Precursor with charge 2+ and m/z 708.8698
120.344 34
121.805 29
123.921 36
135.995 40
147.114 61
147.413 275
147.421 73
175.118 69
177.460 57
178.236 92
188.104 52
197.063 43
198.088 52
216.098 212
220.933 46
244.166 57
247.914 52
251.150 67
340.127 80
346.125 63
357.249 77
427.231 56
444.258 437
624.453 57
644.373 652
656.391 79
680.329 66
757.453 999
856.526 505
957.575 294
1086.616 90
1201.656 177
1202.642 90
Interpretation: NTDETVITVPATR
Probability correct: 99%
Chemical formula: C59H101N17O23 | Error: -0.4 ppm | Intensity explained: 72% | Protein match: Uncharacterized protein LOC113503192 isoform X1 (LOC113503192, A0A7E5WJ73) | Residues: 164-176 | Organism: Trichoplusia ni | Observed mass: 1415.725 Da | Order taken from the database: N1-T2, T8-V9, P10-T12
Annotation: 175.118 is y1, 188.104 is a2, 198.088 is b2-H2O, 216.098 is b2, 346.125 is int. TDE, 427.231 is y4-NH3, 444.258 is y4, 644.373 is y6, 757.453 is y7, 856.526 is y8, 957.575 is y9, 1086.616 is y10, 1201.656 is y11

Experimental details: Species listed for the study: Spodoptera frugiperda and Trichoplusia ni. Conditions of this sample: strain: High Five; material: cells; extract: tryptic peptides, high pH reversed-phase prefractionated; method: MaxQuant Andromeda peak list, HCD FTMS. Proteins were cut into peptides with trypsin. Where isotope peaks gave a fragment's charge, it was converted to its singly charged m/z.